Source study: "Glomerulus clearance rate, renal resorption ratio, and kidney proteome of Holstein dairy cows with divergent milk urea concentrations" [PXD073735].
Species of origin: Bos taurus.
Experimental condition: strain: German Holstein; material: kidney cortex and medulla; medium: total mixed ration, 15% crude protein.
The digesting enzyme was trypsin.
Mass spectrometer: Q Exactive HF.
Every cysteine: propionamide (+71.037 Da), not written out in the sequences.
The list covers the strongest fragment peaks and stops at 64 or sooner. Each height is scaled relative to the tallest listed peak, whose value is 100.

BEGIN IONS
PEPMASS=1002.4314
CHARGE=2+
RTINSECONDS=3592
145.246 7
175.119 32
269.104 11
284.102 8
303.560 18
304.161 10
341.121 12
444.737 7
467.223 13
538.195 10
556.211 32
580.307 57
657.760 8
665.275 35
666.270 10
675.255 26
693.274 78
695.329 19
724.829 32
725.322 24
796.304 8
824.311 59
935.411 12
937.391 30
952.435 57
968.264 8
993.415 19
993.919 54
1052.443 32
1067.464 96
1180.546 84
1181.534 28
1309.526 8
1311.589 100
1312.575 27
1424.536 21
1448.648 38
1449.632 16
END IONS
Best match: WNGN(-17.03)THMIDQEDLYER
Certainty: outside chance
Other candidates: WN(-17.03)GNTHMIDQEDLYER [outside chance]
Identified fragments (top candidate): y1+ at 175.119 | internal HM at 269.104 | b2-NH3+ at 284.102 | y2+ at 304.161 | b3-NH3+ at 341.121 | y3+ at 467.223 | b5-H2O+ at 538.195 | b5+ at 556.211 | y4+ at 580.307 | a6+ at 665.275 | b6-H2O+ at 675.255 | b6+ at 693.274 | y5+ at 695.329 | y11++ at 724.829 | b7+ at 824.311 | y7-NH3+ at 935.411 | b8+ at 937.391 | y7+ at 952.435 | prec-H2O++ at 993.415 | prec-NH3++ at 993.919 | y8+ at 1067.464 | y9+ at 1180.546 | b11+ at 1309.526 | y10+ at 1311.589 | b12+ at 1424.536 | y11+ at 1448.648